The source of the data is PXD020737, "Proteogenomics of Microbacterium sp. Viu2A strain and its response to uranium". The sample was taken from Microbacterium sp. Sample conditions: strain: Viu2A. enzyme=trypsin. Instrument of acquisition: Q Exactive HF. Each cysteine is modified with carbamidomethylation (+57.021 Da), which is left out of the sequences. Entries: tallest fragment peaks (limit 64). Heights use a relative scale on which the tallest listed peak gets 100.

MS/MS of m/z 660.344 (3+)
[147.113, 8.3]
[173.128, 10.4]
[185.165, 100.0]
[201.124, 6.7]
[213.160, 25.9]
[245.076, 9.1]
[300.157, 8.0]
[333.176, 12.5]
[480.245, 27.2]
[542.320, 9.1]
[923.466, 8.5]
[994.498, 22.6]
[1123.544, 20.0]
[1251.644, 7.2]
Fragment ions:
147.113,y1 +K
333.176,y3 +GE
480.245,y4 +F
923.466,y9
994.498,y10 +A
1123.544,y11 +E
1251.644,y12 +K
213.160,b2 +IV
185.165,a2
173.128,SL-CO internal
201.124,SL internal
245.076,DE internal
ID: IVSLDEAKEAGAMALFGEK
Estimated probability: 0.90
PTMs: none | Elemental formula: C87H143N21O29S | Calculated mass: 1978.0081 Da | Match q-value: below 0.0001